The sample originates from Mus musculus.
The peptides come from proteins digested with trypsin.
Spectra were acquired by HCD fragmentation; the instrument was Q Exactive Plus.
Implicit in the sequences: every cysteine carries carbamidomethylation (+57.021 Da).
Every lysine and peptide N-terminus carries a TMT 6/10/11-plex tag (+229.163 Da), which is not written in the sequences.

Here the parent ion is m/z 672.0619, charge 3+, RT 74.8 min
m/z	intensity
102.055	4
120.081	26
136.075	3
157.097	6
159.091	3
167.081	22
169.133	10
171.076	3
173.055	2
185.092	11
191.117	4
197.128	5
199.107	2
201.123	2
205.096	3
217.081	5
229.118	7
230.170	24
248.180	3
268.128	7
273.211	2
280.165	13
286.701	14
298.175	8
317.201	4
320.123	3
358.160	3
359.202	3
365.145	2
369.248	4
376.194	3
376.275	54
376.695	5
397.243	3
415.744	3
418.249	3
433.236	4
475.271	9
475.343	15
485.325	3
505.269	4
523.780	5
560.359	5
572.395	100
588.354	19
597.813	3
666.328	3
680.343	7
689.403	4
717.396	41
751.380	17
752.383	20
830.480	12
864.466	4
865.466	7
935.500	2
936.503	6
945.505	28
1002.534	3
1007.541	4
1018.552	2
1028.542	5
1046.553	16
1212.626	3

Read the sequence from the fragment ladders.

The precursor ion at m/z 672.0619 carries charge 3+, so its neutral mass is 2013.164 Da.

y ions read from the C-terminal end; the starting point is water plus a proton (19.018):
y1 376.275: +357.257 = K(+229.16)
y2 475.343: +99.068 = V
y3 572.395: +97.052 = P
Whole peptide (MH+) minus the last y ion: 1441.78 = residues not identified by this step

Starting from a proton (1.007), the b series reads from the N-terminus:
b1 317.201: +316.194 = S with the terminal +229.16
b2 418.249: +101.048 = T
b3 475.271: +57.022 = G
b4 588.354: +113.083 = L/I
b5 717.396: +129.042 = E
b6 830.480: +113.084 = L/I
b7 945.505: +115.025 = D
b8 1046.553: +101.048 = T

Given the precursor mass, the b ion at 1046.553 and the y ion at 572.395 break bonds that are 396.23 apart: residues not identified by this step

Combined: STGLELDT{396.23}PVK. These steps give only the mass of each gap. Any L could be I.

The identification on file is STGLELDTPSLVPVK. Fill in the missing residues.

Gap 396.23 -> PSLV (396.237)
Whole peptide: calculated 2013.176 Da, measured 2013.164.

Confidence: 0.99
Fragment annotation: immonium E (102.055) | int(PS-CO) (157.097) | int(PS-H2O) (167.081) | int(VP-CO) (169.133) | int(PS) (185.092) | int(VP) (197.128) | int(TP) (199.107) | int(SL) (201.123) | int(DT) (217.081) | int(LD) (229.118) | tag ion (230.170) | int(PSL-H2O) (280.165) | y3²⁺ (286.701) | int(PSL) (298.175) | b1 (317.201) | int(ELD) (358.160) | y1 (376.275) | int(PSLV) (397.243) | b2 (418.249) | b3 (475.271) | y2 (475.343) | a4 (560.359) | y3 (572.395) | b4 (588.354) | a5 (689.403) | b5 (717.396) | b6 (830.480) | b7 (945.505) | b8-H2O (1028.542) | b8 (1046.553) | b10-H2O (1212.626)